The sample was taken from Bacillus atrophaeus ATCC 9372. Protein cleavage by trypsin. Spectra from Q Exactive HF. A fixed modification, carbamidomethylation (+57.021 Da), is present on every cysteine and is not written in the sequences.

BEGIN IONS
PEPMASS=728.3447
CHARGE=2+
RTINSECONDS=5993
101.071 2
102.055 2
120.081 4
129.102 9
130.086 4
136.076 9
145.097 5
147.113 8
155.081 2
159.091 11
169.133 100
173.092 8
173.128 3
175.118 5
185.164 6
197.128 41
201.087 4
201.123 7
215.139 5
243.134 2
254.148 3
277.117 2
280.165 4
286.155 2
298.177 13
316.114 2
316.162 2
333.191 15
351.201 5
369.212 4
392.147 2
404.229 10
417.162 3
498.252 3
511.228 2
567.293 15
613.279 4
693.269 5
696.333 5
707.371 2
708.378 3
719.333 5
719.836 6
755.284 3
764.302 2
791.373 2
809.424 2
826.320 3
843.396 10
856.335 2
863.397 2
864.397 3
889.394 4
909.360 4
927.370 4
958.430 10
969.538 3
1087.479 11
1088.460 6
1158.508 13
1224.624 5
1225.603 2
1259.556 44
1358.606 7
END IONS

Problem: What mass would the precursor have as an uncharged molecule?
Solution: Applying (m/z − 1.00728) × 2 yields 1454.675 Da.

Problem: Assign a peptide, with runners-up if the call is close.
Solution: PVTAEDFEYAWK
Confidence: confident

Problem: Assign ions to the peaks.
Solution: y1 = 147.113 | y2 = 333.191 | y3 = 404.229 | y4 = 567.293 | y5 = 696.333 | y6 = 843.396 | y7 = 958.430 | y8 = 1087.479 | y9 = 1158.508 | y10 = 1259.556 | b2 = 197.128 | b3 = 298.177 | b4 = 369.212 | b5 = 498.252 | b6 = 613.279 | b8 = 889.394 | y1-H2O = 129.102 | y1-NH3 = 130.086 | y2-NH3 = 316.162 | b3-H2O = 280.165 | b4-H2O = 351.201 | a2 = 169.133 | precursor-H2O++ = 719.333 | precursor-NH3++ = 719.836 | int TA-CO = 145.097 | int TA-H2O = 155.081 | int TA = 173.092 | int VT-CO = 173.128 | int AE = 201.087 | int VT = 201.123 | int FE = 277.117 | int AED = 316.114 | int EDF = 392.147 | int TAED = 417.162 | Imm-E = 102.055 | Imm-F = 120.081 | Imm-Y = 136.076 | Imm-W = 159.091

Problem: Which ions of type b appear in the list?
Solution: b2, b3, b4, b5, b6 and b8.

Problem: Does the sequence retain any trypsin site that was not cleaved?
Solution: No missed cleavages.